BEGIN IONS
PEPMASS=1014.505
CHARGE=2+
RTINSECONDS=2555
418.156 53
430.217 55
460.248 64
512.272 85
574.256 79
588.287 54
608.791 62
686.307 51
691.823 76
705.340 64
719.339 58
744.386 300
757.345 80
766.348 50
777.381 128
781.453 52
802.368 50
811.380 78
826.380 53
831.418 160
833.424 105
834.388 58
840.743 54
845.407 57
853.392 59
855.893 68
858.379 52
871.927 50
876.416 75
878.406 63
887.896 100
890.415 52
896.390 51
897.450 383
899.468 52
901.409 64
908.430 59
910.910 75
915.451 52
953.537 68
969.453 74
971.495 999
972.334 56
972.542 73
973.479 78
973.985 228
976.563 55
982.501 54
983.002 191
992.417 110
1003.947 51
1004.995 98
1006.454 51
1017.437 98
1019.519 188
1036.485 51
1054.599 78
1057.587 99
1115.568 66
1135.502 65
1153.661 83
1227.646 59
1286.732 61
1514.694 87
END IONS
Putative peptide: SSLLLHM[Oxidation]DGTSPIAEDIGR (confidence 0.60)
Measured neutral mass: 2026.995 Da
Identified fragments:
460.248	y4
1115.568	y11
1514.694	y14

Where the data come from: The sample was prepared from Arabidopsis thaliana. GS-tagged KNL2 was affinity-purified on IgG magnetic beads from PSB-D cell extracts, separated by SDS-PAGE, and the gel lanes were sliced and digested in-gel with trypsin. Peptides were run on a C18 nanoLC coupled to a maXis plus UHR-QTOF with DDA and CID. Sample details: extract: IgG bead affinity purification, in-gel tryptic digest. The proteins had been digested by trypsin. Acquisition was done on maXis.